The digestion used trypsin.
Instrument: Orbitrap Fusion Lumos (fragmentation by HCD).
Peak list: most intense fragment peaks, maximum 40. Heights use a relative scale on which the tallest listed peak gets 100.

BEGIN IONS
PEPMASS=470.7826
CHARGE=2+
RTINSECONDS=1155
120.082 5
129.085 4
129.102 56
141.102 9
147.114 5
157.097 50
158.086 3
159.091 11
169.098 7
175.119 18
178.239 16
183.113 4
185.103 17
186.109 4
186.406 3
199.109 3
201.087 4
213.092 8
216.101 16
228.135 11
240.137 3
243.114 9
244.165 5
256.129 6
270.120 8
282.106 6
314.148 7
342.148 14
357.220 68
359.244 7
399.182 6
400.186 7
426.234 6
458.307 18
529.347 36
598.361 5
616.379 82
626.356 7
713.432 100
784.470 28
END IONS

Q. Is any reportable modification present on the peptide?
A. The answer is no.

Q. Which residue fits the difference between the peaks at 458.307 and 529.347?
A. Subtraction gives 71.040, which matches the residue mass of alanine (A) (71.037).

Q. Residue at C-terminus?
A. R, arginine.

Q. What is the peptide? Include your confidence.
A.
1) GVAPSAVAIR (99%)

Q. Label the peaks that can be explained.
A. a2+ (129.102); internal AP-CO (141.102); b2+ (157.097); internal AP (169.098); y1+ (175.119); b3+ (228.135); internal APS (256.129); y7++ (357.220); y3+ (359.244); internal PSAVA (426.234); y4+ (458.307); y5+ (529.347); y6-H2O+ (598.361); y6+ (616.379); y7+ (713.432); y8+ (784.470)

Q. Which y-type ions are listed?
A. y1, y3, y4, y5, y6, y7 and y8.

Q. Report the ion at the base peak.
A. It is y7+ at m/z 713.432: the last 7 residues (PSAVAIR), charge 1+.

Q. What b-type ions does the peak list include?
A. b2 and b3.